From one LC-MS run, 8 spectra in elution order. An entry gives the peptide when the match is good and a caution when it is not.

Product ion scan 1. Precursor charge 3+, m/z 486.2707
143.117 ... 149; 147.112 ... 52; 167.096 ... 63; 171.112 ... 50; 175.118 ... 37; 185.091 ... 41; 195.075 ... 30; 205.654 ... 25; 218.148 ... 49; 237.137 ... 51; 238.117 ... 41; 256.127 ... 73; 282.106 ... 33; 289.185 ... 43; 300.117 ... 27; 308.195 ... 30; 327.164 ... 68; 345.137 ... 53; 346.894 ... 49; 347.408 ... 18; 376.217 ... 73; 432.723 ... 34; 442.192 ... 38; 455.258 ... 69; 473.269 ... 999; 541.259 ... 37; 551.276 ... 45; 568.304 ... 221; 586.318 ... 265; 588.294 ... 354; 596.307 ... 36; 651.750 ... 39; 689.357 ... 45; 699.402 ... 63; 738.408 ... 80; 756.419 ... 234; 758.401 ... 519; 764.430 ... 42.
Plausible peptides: {"KLNETIGLDPSAAK": 0.99}
Calculated monoisotopic mass: 1455.7933 Da
Error: -2.1 ppm
Backbone bonds with an ion: 9 of 13
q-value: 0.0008
Protein match: Alpha,alpha-trehalose-phosphate synthase [UDP-forming] 5 (TPS5, O23617)
Precursor neutral mass: 1455.790 Da
Stretches of unproven order: K1-T5
Peak annotations: 143.12 [IG-CO internal] | 147.11 [y1] | 171.11 [IG internal] | 185.09 [PS internal] | 218.15 [y2] | 237.14 [y5(2+)] | 238.12 [PSA-H2O internal] | 256.13 [PSA internal] | 282.11 [DPS-H2O internal] | 289.19 [y3] | 300.12 [DPS internal] | 327.16 [PSAA internal] | 345.14 [NET internal] | 376.22 [y4] | 455.26 [y5-H2O] | 473.27 [y5] | 568.30 [b5-H2O] | 586.32 [b5] | 588.29 [y6] | 699.40 [b6] | 738.41 [b7-H2O] | 756.42 [b7] | 758.40 [y8]

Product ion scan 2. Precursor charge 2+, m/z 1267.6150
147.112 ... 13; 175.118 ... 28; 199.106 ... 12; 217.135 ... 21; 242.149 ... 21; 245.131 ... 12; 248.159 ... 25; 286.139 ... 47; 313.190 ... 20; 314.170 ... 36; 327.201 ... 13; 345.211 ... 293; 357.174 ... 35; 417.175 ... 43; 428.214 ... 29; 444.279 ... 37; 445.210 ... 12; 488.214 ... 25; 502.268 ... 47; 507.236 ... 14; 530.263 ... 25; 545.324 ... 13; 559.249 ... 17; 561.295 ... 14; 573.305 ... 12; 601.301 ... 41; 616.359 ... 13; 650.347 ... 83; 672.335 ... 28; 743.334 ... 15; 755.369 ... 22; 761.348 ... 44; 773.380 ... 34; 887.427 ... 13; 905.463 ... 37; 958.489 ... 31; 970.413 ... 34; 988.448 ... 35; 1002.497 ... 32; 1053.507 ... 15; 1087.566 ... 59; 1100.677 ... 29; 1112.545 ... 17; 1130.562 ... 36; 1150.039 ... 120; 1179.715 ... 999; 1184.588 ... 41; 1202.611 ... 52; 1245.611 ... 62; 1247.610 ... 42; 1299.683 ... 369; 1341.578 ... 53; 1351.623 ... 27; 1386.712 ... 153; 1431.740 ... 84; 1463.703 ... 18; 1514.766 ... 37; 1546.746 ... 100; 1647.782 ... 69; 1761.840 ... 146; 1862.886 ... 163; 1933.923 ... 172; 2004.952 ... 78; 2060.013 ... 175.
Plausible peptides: {"MLDGLAATNTTISDQTD[Dehydrated]STATVPTK": 0.55, "MLDGLAATNTTISDQT[Dehydrated]DSTATVPTK": 0.15, "MLDGLAATNTTISDQTDST[Dehydrated]ATVPTK": 0.10}
Too few site-determining ions to place the modification firmly.
Precursor neutral mass: 2533.215 Da
Peak annotations (best match): 147.11 [y1] | 217.14 [a2] | 242.15 [GLA internal] | 245.13 [b2] | 248.16 [y2] | 286.14 [LDG internal] | 327.20 [y3-H2O] | 345.21 [y3] | 357.17 [DGLA internal] | 417.18 [b4] | 444.28 [y4] | 502.27 [a5] | 530.26 [b5] | 545.32 [y5] | 573.31 [a6] | 601.30 [b6] | 616.36 [y6] | 672.34 [b7] | 755.37 [b8-H2O] | 773.38 [b8] | 887.43 [b9] | 1002.50 [y10] | 1112.55 [y11-H2O] | 1130.56 [y11] | 1184.59 [b12-H2O] | 1202.61 [b12] | 1245.61 [y12] | 1546.75 [y15] | 1647.78 [y16] | 1761.84 [y17] | 1862.89 [y18] | 1933.92 [y19] | 2004.95 [y20]

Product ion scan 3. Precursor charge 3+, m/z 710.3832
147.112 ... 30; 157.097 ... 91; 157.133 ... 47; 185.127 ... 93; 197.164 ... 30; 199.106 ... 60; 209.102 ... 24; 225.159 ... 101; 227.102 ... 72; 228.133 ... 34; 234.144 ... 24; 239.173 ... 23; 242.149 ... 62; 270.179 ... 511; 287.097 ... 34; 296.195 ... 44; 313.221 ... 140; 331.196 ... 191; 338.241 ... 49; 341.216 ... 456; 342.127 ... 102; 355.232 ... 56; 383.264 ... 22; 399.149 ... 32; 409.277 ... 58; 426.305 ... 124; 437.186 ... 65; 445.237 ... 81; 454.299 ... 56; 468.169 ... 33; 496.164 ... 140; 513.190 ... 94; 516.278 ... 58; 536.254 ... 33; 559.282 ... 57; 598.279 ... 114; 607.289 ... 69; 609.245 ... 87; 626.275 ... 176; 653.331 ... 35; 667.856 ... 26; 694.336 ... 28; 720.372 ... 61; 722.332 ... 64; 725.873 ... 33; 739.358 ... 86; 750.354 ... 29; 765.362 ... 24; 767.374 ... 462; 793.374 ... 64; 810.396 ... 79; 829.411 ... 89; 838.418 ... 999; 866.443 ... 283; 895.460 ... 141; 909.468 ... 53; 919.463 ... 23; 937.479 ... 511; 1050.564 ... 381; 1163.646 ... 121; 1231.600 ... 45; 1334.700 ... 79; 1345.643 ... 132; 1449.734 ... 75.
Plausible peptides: {"GVLALPEDGNLLAVGGHANPSK": 0.99}
Calculated monoisotopic mass: 2128.1277 Da
Error: +0.0 ppm
Backbone bonds with an ion: 17 of 21
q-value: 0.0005
Precursor neutral mass: 2128.128 Da
Stretches of unproven order: G1-V2, P6-E7, G9-N10
Peak annotations: 147.11 [y1] | 157.10 [b2] | 157.13 [LA-CO internal] | 185.13 [LA internal] | 199.11 [PE-CO internal] | 209.10 [HA internal] | 227.10 [PE internal] | 228.13 [NL internal] | 234.14 [y2] | 270.18 [b3] | 287.10 [DGN internal] | 313.22 [a4] | 331.20 [y3] | 341.22 [b4] | 342.13 [PED internal] | 399.15 [PEDG internal] | 426.31 [a5] | 445.24 [y4] | 454.30 [b5] | 513.19 [PEDGN internal] | 516.28 [y5] | 626.28 [PEDGNL internal] | 653.33 [y6] | 667.86 [y14(2+)] | 750.35 [y8-NH3] | 767.37 [y8] | 829.41 [y17-H2O(2+)] | 838.42 [y17(2+)] | 866.44 [y9] | 919.46 [y10-H2O] | 937.48 [y10] | 1050.56 [y11] | 1163.65 [y12] | 1334.70 [y14] | 1449.73 [y15]

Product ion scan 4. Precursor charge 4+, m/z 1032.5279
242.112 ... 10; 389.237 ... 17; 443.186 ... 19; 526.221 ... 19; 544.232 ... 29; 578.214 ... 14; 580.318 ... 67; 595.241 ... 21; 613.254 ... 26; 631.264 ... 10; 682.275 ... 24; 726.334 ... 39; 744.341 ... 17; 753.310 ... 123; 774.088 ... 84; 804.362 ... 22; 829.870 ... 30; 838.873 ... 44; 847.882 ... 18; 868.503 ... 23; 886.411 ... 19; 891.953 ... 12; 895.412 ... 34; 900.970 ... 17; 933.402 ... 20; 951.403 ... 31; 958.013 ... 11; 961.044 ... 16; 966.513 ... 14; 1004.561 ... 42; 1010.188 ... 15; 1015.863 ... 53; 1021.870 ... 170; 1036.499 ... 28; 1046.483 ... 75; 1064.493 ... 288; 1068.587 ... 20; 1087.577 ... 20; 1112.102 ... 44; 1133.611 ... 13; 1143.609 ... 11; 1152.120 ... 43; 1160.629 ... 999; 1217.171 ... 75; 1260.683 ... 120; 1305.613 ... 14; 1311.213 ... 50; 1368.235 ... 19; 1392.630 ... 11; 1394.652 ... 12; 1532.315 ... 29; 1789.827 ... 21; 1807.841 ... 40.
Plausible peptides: {"SDEVNHAPTIPGSSNTSLPSQSNAPR[Methyl]PLVPPGFASTILEK": 0.35}
Precursor neutral mass: 4126.082 Da
Peak annotations: 242.11 [PGS internal] | 389.24 [y3] | 443.19 [PGSSN internal] | 544.23 [PGSSNT internal] | 580.32 [y11(2+)] | 682.28 [b6] | 753.31 [b7] | 774.09 [y22(3+)] | 804.36 [b16(2+)] | 838.87 [b17-H2O(2+)] | 847.88 [b17(2+)] | 868.50 [y16(2+)] | 895.41 [b18-H2O(2+)] | 933.40 [b9-H2O] | 951.40 [b9] | 961.04 [y18(2+)] | 1004.56 [y19(2+)] | 1021.87 [y30(3+)] | 1036.50 [a10] | 1046.48 [b10-H2O] | 1064.49 [b10] | 1068.59 [y20(2+)] | 1112.10 [y21(2+)] | 1152.12 [y22-NH3(2+)] | 1160.63 [y22(2+)] | 1217.17 [y23(2+)] | 1260.68 [y24(2+)] | 1311.21 [y25(2+)] | 1368.24 [y26(2+)] | 1392.63 [b14] | 1789.83 [b18-H2O] | 1807.84 [b18]

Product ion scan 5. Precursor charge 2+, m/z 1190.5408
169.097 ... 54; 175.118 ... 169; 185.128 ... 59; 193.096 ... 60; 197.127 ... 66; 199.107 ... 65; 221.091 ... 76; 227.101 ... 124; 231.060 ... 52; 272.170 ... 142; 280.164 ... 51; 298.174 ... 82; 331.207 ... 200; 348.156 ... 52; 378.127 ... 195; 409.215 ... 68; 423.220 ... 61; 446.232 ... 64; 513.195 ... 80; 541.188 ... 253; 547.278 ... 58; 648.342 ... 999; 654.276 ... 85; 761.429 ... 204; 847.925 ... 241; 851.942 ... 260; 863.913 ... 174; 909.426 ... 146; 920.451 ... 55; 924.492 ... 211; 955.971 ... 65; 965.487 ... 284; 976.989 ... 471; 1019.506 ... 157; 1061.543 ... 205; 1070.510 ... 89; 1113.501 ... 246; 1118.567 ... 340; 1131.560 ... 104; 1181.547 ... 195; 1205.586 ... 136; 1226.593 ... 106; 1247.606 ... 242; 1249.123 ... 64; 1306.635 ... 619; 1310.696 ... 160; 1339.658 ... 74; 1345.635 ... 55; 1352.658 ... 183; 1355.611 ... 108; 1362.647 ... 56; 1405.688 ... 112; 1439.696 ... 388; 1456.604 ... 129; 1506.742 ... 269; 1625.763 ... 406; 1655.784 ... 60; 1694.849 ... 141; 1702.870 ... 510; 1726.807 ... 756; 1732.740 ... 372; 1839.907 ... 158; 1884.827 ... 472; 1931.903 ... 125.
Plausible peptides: {"N[Deamidated]DFYITGESYAGHYIPAFASR": 0.95}
Calculated monoisotopic mass: 2379.0808 Da
Error: -5.8 ppm
Backbone bonds with an ion: 13 of 20
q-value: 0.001
Precursor neutral mass: 2379.067 Da
Stretches of unproven order: N1-D2, G7-E8, Y10-A11, P16-S20
Peak annotations: 169.10 [PA internal] | 175.12 [y1] | 231.06 [b2] | 378.13 [b3] | 513.20 [a4] | 541.19 [b4] | 648.34 [y6] | 654.28 [b5] | 761.43 [y7] | 863.91 [y16(2+)] | 920.45 [y17(2+)] | 924.49 [y8] | 1061.54 [y9] | 1118.57 [y10] | 1181.55 [precursor-H2O(2+)] | 1352.66 [y12] | 1439.70 [y13] | 1456.60 [b13] | 1625.76 [y15] | 1726.81 [y16] | 1732.74 [b15] | 1839.91 [y17]

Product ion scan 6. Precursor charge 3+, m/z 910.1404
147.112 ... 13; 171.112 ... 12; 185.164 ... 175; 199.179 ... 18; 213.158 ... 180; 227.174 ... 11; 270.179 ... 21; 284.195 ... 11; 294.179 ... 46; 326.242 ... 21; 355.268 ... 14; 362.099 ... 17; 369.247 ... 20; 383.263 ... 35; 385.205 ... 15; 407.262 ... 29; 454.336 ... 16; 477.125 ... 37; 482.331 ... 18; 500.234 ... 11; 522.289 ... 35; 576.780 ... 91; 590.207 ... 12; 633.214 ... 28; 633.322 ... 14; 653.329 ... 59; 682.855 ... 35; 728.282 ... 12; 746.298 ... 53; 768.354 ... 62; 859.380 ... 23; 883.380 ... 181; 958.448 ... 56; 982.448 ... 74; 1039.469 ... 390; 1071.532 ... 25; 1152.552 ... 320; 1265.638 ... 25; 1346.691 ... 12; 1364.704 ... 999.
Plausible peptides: unidentified
Precursor neutral mass: 2727.399 Da

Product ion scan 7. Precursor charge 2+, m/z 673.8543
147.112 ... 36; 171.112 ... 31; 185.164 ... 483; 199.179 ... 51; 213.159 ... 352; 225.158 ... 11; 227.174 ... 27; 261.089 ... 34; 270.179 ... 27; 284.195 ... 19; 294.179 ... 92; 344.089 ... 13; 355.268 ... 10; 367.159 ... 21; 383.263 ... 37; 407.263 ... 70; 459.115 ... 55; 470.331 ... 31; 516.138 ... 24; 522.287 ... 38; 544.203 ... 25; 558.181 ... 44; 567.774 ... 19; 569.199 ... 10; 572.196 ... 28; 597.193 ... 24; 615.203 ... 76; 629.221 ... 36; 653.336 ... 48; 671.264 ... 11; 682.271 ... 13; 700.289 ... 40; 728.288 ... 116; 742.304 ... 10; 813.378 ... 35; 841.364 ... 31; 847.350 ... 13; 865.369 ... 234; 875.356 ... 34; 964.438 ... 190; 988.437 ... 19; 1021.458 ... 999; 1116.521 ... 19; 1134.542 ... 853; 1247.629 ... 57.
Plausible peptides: {"VLLGVD[Dehydrated]DMDIFK": 0.30, "VILGVD[Dehydrated]DMDIFK": 0.30, "VLLGVDD[Dehydrated]MDIFK": 0.30}
Precursor neutral mass: 1345.694 Da
Peak annotations (best match): 147.11 [y1] | 171.11 [LG internal] | 185.16 [a2] | 199.18 [LL-CO internal] | 213.16 [b2] | 227.17 [LL internal] | 270.18 [LGV internal] | 284.20 [LLG internal] | 294.18 [y2] | 344.09 [D[Dehydrated]DM internal] | 355.27 [a4] | 383.26 [b4] | 407.26 [y3] | 459.12 [D[Dehydrated]DMD internal] | 522.29 [y4] | 567.77 [y10(2+)] | 865.37 [y7] | 964.44 [y8] | 1021.46 [y9] | 1134.54 [y10] | 1247.63 [y11]

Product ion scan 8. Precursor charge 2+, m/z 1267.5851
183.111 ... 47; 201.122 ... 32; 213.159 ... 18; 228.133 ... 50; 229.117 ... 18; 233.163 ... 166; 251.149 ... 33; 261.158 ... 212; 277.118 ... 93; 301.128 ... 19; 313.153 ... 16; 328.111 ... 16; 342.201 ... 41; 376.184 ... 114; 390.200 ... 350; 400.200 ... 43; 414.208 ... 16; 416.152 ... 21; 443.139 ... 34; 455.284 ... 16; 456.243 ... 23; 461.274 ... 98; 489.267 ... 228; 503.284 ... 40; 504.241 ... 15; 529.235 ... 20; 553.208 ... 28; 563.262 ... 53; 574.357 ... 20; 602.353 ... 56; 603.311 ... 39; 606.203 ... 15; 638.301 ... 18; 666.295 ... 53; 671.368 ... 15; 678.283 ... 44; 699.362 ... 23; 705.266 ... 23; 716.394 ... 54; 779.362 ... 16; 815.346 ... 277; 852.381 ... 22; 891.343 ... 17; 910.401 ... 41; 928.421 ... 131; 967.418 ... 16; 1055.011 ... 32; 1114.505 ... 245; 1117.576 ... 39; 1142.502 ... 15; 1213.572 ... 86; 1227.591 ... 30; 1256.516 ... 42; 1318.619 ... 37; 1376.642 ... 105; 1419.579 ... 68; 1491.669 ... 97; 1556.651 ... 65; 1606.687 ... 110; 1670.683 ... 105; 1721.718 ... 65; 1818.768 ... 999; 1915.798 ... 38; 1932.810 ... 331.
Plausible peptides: {"IFEVLNPDDDYVWIHDYHLM": 0.99}
Calculated monoisotopic mass: 2533.1624 Da
Error: -2.7 ppm
Backbone bonds with an ion: 16 of 19
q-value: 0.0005
Precursor neutral mass: 2533.156 Da
Stretches of unproven order: I1-F2, H18-M20
Peak annotations: 201.12 [EV-CO internal] | 213.16 [VL internal] | 228.13 [LN internal] | 229.12 [EV internal] | 233.16 [a2] | 251.15 [IH internal] | 261.16 [b2] | 277.12 [FE internal] | 301.13 [YH internal] | 328.11 [PDD internal] | 342.20 [EVL internal] | 376.18 [FEV internal] | 390.20 [b3] | 400.20 [y3] | 414.21 [YHL internal] | 416.15 [HDY internal] | 443.14 [PDDD internal] | 456.24 [EVLN internal] | 461.27 [a4] | 489.27 [b4] | 529.24 [IHDY internal] | 563.26 [y4] | 574.36 [a5] | 602.35 [b5] | 606.20 [PDDDY internal] | 678.28 [y5] | 699.36 [b6-NH3] | 705.27 [PDDDYV internal] | 716.39 [b6] | 815.35 [y6] | 928.42 [y7] | 1114.51 [y8] | 1213.57 [y9] | 1376.64 [y10] | 1491.67 [y11] | 1606.69 [y12] | 1721.72 [y13] | 1818.77 [y14] | 1915.80 [y15-NH3] | 1932.81 [y15]

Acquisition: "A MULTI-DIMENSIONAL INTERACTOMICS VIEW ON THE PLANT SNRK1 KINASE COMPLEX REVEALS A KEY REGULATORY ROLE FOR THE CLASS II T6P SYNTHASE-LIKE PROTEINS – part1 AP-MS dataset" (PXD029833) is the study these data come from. Species of origin: Arabidopsis thaliana. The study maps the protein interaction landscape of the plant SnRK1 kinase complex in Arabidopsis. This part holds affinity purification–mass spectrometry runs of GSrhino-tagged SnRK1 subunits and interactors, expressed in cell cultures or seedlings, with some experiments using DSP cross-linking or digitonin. Proteins were cut into peptides with trypsin.